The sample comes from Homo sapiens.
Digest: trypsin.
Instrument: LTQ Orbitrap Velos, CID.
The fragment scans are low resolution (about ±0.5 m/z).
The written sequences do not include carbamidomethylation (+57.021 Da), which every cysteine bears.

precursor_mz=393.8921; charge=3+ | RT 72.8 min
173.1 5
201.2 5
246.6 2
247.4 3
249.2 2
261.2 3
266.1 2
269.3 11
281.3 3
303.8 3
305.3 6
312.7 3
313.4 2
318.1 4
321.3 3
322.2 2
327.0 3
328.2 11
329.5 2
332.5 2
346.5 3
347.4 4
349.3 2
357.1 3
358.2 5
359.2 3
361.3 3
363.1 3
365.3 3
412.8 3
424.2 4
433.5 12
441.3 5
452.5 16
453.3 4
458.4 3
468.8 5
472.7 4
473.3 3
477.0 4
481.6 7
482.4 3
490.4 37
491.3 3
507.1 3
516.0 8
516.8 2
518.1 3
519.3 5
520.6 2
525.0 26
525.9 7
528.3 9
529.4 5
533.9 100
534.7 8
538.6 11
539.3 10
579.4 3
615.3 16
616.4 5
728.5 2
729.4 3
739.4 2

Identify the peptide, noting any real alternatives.
  LSNHISSLFR[Label:13C(6)], probability 99%

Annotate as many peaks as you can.
201.2	b2+
328.2	y2+
433.5	y7++
441.3	y3+
490.4	y8++
525.0	y9-H2O++
528.3	y4+
533.9	y9++
615.3	y5+
616.4	y5+ isotope
728.5	y6+
739.4	b7+

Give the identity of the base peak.
mz=533.9; ion=y9++; description=the last 9 residues (SNHISSLFR), charge 2+

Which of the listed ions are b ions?
b2 and b7.